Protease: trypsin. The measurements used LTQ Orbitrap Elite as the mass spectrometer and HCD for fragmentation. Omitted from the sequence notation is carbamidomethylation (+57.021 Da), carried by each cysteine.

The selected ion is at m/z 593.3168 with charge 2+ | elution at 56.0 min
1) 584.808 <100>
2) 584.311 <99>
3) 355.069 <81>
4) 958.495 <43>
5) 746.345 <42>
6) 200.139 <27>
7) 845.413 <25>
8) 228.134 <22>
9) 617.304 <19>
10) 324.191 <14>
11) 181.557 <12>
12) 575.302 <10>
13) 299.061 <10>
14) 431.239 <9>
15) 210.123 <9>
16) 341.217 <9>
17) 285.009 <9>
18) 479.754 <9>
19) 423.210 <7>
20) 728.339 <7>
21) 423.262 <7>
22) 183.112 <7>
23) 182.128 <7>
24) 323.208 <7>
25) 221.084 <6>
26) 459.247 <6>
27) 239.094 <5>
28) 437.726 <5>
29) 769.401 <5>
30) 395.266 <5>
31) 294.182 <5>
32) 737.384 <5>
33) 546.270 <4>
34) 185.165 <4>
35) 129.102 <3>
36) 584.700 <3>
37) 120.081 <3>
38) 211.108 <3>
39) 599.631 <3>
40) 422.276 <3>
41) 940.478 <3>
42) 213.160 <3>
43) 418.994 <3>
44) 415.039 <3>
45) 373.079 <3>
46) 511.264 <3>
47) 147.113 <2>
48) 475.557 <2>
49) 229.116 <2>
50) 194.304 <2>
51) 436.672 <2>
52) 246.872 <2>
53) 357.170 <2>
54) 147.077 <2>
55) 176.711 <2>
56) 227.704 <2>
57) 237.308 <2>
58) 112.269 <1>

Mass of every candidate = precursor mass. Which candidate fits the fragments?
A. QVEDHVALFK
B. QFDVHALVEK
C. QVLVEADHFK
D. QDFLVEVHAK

QVLVEADHFK, choice C. Matching the b and y ions to the spectrum gives 5 for A, 1 for B, 12 for C and 1 for D.

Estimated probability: 0.99
Matched peaks:
584.808,p-17^2
584.311,p-18^2
958.495,y8
746.345,y6
200.139,a2
845.413,y7
228.134,b2
617.304,y5
324.191,b3-17
431.239,y3
210.123,b2-18
341.217,b3
479.754,y8^2
423.210,y7^2
728.339,y6-18
423.262,b4-17
323.208,b3-18
437.726,b8-18^2
294.182,y2
737.384,b7-18
546.270,y4
185.165,internal-VL-28
129.102,y1-18
120.081,immonium F
211.108,b2-17
422.276,b4-18
940.478,y8-18
213.160,internal-VL
147.113,y1
229.116,internal-VE